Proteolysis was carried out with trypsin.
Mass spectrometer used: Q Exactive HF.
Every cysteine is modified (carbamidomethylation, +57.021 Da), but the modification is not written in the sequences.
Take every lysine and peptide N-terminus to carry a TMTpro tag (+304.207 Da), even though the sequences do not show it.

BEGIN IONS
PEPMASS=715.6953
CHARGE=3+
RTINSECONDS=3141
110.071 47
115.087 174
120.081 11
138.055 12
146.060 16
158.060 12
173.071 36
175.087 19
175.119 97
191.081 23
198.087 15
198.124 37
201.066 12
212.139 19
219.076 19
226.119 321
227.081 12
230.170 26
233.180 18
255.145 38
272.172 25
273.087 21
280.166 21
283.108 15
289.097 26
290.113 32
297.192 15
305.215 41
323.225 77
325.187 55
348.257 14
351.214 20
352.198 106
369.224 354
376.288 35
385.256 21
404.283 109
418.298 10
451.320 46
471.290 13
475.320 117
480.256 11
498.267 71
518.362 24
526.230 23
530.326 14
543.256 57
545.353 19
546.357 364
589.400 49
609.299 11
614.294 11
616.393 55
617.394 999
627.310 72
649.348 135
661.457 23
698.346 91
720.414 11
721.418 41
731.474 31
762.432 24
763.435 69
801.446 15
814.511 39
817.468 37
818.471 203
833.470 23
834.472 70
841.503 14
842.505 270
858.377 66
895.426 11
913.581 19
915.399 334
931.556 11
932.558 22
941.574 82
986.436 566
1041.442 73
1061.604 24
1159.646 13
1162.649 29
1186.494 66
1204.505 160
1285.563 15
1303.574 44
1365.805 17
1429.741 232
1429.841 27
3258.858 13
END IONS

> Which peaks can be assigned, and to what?
175.119: y1
198.124: internal-PQ-CO
226.119: internal-PQ
255.145: y2-NH3
272.172: y2
289.097: internal-AGC
290.113: internal-W[Dioxidation]A
305.215: intact tag
325.187: internal-PQV
351.214: y3-H2O
352.198: y3-NH3
369.224: y3
376.288: a1
404.283: b1
475.320: b2
480.256: y4-H2O
498.267: y4
518.362: a3
543.256: internal-PQVW[Dioxidation]
546.357: b3
589.400: a4
609.299: y5-H2O
614.294: internal-PQVW[Dioxidation]A
617.394: b4
627.310: y5
698.346: y6
814.511: a6
842.505: b6
858.377: y7
913.581: a7
915.399: y8
941.574: b7
986.436: y9
1159.646: b8
1186.494: y10-H2O
1204.505: y10
1285.563: y11-H2O
1303.574: y11

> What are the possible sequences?
VAAAPQVW[Dioxidation]AGCAEEPPR
Reliability: high, 90%

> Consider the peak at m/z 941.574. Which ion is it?
m/z 941.574 corresponds to b7, i.e. the first 7 residues (VAAAPQV), charge 1+.

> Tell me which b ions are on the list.
b1, b2, b3, b4, b6, b7 and b8.

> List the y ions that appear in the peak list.
y1, y2, y3, y4, y5, y6, y7, y8, y9, y10 and y11.